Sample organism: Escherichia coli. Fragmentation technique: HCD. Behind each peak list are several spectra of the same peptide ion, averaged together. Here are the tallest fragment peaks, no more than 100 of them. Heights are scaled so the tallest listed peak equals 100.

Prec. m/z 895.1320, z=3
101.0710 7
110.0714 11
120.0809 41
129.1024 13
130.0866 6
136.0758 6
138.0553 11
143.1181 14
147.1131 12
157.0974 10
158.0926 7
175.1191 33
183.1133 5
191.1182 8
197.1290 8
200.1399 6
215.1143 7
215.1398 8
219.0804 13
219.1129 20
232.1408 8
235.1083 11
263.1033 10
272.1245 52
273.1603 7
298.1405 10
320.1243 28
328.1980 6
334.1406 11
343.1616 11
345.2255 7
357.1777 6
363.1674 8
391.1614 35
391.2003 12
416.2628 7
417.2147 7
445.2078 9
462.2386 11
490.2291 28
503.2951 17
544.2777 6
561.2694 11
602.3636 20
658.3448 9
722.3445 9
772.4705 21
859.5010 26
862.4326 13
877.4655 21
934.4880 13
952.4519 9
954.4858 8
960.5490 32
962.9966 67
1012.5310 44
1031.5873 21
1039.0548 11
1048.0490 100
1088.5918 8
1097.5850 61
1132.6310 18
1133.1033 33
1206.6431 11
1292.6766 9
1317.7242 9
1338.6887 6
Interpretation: VGDFAVAVGNPFGLGQTATSGIVSALGR plus a sodium ion in place of a proton (+21.982 Da), site not determined, highly likely
Species: Escherichia coli
Peaks accounted for: 877.4655: y18++, 934.4880: y19++, 962.9966: y20++, 1012.5310: y21++, 1048.0490: y22++, 1097.5850: y23++, 1133.1033: y24++, 1206.6431: y25++, 157.0974: b2, 272.1245: b3, 490.2291: b5, 954.4858: y20-NH3++, 1039.0548: y22-H2O++, 129.1024: a2, 462.2386: a5, 191.1182: FA-CO internal, 219.1129: FA internal, 235.1083: DF-CO internal, 263.1033: DF internal, 320.1243: GDF internal, 334.1406: DFA internal, 391.1614: GDFA internal, 101.0710: Imm-Q, 120.0809: Imm-F